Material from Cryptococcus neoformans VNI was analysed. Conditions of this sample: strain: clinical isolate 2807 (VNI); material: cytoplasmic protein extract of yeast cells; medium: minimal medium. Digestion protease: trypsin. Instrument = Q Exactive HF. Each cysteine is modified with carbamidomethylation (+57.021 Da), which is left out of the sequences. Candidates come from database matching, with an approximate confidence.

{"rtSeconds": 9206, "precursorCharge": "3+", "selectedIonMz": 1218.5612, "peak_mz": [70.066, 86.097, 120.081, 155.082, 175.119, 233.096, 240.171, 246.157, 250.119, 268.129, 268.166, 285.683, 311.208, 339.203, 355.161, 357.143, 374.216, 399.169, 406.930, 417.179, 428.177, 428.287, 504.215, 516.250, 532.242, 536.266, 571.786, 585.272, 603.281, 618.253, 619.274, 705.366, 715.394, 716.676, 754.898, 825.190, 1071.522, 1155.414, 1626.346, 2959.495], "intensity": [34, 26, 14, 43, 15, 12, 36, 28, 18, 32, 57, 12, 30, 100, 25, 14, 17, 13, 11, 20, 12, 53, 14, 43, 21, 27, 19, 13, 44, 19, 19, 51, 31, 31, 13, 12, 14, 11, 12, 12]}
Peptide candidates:
- NPENYFSDIEQAAFSPSTM[Oxidation]VPGIAPSGDPMLQAR: 90%
Mods: oxidation on M19 | Formula: C159H241N41O54S2 | Calculated mass: 3652.6814 Da | Share of listed intensity explained: 49% | Protein: Catalase (CNAG_05256, J9VJW0) | Residues: 305-338
Labelled peaks: 70.066 [imm(P)], 86.097 [imm(L/I)], 120.081 [imm(F)], 175.119 [y1+], 246.157 [y2+], 268.166 [int PGI], 339.203 [int PGIA], 357.143 [int PSGD], 374.216 [y3+], 532.242 [int PSTM[Oxidation]V], 536.266 [y10++], 571.786 [y11++], 618.253 [b5+], 705.366 [y14++], 715.394 [y6+], 754.898 [y15++], 1071.522 [y10+]